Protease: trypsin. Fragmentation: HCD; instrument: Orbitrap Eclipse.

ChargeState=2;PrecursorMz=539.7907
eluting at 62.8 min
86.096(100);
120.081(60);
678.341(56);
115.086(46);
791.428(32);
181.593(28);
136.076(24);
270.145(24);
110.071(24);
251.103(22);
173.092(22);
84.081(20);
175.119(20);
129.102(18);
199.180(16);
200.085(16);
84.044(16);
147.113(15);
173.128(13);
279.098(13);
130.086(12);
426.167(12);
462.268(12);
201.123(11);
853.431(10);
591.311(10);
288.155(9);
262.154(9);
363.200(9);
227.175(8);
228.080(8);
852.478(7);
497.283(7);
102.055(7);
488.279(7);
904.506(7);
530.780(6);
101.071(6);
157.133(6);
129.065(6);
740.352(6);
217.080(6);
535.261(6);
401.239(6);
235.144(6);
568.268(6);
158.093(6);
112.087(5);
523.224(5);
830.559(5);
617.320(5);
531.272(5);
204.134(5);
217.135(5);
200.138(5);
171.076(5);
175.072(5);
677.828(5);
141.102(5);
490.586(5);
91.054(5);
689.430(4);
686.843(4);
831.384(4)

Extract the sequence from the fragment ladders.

With a charge of 2+, the precursor at m/z 539.7907 amounts to 1077.567 Da as a neutral molecule.

y ions read from the C-terminal end; the starting point is water plus a proton (19.018):
y1 175.119: +156.101 = R
y3 363.200: +188.081 = a gap, perhaps G + M, or S + T
y4 462.268: +99.068 = V
y5 591.311: +129.043 = E
y6 678.341: +87.030 = S
y7 791.428: +113.087 = L/I
y8 904.506: +113.078 = L/I
From: last y ion; to: whole peptide (MH+); difference: 174.07 = tentatively S + S

b-ion ladder, read starting at the N-terminus, from a single proton (1.007):
b2 175.072: +174.065 = a gap, perhaps A + C, or S + S
b3 288.155: +113.083 = L/I
b4 401.239: +113.084 = L/I
b5 488.279: +87.040 = S
b6 617.320: +129.041 = E

Reading, N- to C-terminus: [gap 174.065]LLSEV[gap 188.081]R (unresolved stretches are given as masses). Mass does not tell L from I, so L stands for either.

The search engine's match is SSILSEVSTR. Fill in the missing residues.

SS accounts for the 174.065 gap (calc. 174.064).
ST accounts for the 188.081 gap (calc. 188.080).
Peptide mass: 1077.567 Da (calculated).

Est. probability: 99%
Explained peaks: 175.12: y1; 363.20: y3; 462.27: y4; 591.31: y5; 678.34: y6; 791.43: y7; 904.51: y8; 175.07: b2; 288.16: b3; 401.24: b4; 488.28: b5; 617.32: b6; 158.09: y1-NH3; 270.15: b3-H2O; 530.78: precursor-H2O++; 531.27: precursor-NH3++; 84.04: E-H2O immonium; 86.10: L/I immonium; 102.06: E immonium; 112.09: R-NH3 immonium